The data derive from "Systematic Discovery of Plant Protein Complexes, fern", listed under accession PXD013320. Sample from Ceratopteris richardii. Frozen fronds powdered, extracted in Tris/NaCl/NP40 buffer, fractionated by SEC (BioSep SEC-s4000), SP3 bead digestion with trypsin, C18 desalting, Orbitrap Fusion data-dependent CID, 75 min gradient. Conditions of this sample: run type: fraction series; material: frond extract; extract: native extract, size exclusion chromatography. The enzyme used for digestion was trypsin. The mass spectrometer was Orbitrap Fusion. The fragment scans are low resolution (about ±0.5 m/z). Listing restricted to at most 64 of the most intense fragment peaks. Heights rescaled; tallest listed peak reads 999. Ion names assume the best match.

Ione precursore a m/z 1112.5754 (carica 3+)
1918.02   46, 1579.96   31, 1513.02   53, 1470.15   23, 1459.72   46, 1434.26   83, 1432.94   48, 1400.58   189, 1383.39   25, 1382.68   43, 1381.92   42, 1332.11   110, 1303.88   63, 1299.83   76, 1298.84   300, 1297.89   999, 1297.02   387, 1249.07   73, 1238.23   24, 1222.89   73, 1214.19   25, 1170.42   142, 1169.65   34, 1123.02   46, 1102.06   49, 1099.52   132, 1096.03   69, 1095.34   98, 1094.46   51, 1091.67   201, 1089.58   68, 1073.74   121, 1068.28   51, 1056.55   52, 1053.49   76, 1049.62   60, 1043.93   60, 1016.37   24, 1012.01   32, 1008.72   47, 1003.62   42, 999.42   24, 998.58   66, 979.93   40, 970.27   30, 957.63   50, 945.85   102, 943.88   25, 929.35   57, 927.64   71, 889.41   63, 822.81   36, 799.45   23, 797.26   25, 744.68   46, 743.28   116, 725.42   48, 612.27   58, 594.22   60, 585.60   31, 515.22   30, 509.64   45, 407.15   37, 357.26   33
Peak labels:
725.42 b_8-18
743.28 b_8
822.81 y_15^2+
998.58 b_11
999.42 b_11 isotope
1094.46 y_10-17
1095.34 b_12
1169.65 y_23^2+
1297.02 y_26^2+
Assignment: TSVIATGLPASPGAAVGQIVFSAEEAEEAHLQGK (prob. 90%)
Molecular formula: C146H235N39O50; Intensity explained: 16%; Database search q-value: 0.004; Source protein: Pyruvate, phosphate dikinase (KP509_21G000900, A0A8T2S8S2); Residues: 473-506; Taxon: Ceratopteris richardii; Order not shown by the fragments: T1-L8, P9-S11, G13-I19, V20-K34